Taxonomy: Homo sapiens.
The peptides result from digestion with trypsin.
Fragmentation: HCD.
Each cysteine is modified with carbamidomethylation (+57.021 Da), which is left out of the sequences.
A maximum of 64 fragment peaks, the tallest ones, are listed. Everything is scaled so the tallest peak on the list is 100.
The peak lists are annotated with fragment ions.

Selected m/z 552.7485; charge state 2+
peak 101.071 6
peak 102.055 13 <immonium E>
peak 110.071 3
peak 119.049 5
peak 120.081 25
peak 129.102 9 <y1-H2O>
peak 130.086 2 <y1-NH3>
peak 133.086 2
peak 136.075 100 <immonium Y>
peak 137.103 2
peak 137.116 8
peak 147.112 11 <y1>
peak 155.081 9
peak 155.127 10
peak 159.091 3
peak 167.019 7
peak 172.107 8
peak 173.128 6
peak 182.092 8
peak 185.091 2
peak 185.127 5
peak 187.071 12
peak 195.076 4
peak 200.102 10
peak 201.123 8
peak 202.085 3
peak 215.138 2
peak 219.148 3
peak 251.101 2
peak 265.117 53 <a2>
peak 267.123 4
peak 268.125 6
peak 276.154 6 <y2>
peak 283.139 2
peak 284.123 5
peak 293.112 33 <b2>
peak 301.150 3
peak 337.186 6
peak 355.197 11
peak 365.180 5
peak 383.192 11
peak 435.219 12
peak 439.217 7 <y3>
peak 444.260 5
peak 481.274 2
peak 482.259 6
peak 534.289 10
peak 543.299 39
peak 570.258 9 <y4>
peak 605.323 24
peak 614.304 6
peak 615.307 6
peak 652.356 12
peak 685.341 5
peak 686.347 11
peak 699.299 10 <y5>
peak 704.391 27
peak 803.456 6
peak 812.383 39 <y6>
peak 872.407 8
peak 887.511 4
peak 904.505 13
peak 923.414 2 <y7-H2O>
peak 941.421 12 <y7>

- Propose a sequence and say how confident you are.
  YELEMYEK
Match confidence: high

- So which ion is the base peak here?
  mz=136.075; ion=immonium Y; description=the immonium ion of tyrosine

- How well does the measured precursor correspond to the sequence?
  A theoretical m/z of 552.7495 puts the error at -1.9 ppm.

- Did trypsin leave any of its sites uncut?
  None were missed.